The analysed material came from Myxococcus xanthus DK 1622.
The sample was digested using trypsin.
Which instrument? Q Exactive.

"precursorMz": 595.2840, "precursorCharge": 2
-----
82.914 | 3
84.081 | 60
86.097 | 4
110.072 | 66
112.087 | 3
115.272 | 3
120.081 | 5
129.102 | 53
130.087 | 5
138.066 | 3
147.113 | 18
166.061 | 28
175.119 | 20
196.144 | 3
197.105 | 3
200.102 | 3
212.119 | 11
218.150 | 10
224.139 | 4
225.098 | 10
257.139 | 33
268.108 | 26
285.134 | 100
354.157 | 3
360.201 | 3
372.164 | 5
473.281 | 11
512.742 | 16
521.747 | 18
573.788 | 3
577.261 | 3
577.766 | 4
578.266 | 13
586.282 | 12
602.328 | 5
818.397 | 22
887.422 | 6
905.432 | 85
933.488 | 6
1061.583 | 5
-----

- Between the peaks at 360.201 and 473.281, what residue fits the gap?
  The gap amounts to 113.080; the matching residue is leucine or isoleucine (L/I) at residue mass 113.084.

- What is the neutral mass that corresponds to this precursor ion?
  Neutral mass: 1188.553 Da; formula: (m/z − 1.00728) × 2.

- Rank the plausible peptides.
  FHSSEELANR
Certainty: firm, 99%

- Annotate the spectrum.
  175.119 -> y1, 360.201 -> y3, 473.281 -> y4, 602.328 -> y5, 818.397 -> y7, 905.432 -> y8, 521.747 -> y9^2, 285.134 -> b2, 372.164 -> b3, 887.422 -> y8-18, 512.742 -> y9-18^2, 354.157 -> b3-18, 257.139 -> a2, 586.282 -> prec-18^2, 197.105 -> int(HS-28), 225.098 -> int(HS), 86.097 -> immonium L/I, 110.072 -> immonium H, 112.087 -> immonium R-17, 120.081 -> immonium F